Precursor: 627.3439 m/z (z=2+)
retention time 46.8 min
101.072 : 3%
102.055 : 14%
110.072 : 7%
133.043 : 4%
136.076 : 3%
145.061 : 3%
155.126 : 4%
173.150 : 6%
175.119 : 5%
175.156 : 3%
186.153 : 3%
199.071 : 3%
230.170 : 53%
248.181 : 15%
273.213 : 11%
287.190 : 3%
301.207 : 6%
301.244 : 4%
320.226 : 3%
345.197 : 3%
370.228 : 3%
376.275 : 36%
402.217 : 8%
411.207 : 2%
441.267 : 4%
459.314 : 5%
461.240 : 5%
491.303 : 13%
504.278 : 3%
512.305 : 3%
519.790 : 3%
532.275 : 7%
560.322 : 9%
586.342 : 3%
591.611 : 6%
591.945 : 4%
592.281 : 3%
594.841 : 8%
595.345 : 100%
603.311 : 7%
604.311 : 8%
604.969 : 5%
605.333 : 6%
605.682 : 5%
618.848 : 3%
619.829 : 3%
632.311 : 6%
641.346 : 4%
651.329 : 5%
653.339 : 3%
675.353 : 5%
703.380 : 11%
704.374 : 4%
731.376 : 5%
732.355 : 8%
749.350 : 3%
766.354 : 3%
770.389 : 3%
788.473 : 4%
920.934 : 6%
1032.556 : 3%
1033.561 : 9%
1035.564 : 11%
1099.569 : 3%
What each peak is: y1+ +K(+229.16) 376.275, b1+ +(+229.16)-G 287.190, b2+ +D 402.217, b4+ +TE 632.311, b5+ +V 731.376, y2-CH4SO+ 459.314, y5-CH4SO+ 788.473, a4+ 604.311, a5+ 703.380, parent-CH4SO++ 595.345, imm. E 102.055, tag ion 230.170
Hits:
* (+229.16)-GDTEVM(+15.99)K(+229.16)	probable
Intensity explained: 50%; Bonds covered: 5 of 6; Neutral mass: 1252.673 Da; Order not shown by the fragments: T3-E4

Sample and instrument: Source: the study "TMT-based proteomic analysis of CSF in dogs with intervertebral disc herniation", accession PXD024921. Taxon: Canis lupus familiaris. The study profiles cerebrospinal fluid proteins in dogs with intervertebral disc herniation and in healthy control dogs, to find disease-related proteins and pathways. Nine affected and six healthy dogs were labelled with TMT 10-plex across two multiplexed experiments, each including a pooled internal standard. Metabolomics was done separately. Enzyme used for proteolysis: trypsin. Spectra from Q Exactive Plus.